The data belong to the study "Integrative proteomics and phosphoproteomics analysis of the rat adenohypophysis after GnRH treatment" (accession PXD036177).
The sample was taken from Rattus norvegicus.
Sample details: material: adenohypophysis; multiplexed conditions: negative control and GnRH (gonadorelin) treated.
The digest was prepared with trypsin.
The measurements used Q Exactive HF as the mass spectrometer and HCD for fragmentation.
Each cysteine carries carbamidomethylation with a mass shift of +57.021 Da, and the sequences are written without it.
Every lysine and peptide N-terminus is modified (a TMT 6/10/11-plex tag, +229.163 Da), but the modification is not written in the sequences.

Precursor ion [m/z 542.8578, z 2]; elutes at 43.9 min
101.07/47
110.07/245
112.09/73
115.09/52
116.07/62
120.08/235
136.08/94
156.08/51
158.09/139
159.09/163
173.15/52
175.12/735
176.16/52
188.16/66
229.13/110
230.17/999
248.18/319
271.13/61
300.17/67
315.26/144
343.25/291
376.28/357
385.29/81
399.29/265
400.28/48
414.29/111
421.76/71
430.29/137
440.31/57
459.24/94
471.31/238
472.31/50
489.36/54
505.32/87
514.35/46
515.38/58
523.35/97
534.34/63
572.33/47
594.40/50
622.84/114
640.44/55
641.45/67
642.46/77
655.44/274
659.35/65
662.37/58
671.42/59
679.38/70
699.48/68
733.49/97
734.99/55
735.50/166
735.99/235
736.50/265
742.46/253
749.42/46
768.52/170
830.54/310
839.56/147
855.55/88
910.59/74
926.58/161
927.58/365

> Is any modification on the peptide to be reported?
No, none to report.

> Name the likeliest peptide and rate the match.
1. LAQILAAR [99%]

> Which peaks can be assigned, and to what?
101.07 → imm(Q)
112.09 → imm(R-NH3)
158.09 → y1-NH3
175.12 → y1
229.13 → y2-NH3
230.17 → tag ion
300.17 → y3-NH3
315.26 → a1
343.25 → b1
414.29 → b2
514.35 → a3
534.34 → prec-NH3++
655.44 → b4
671.42 → y6
742.46 → y7
768.52 → b5
839.56 → b6
910.59 → b7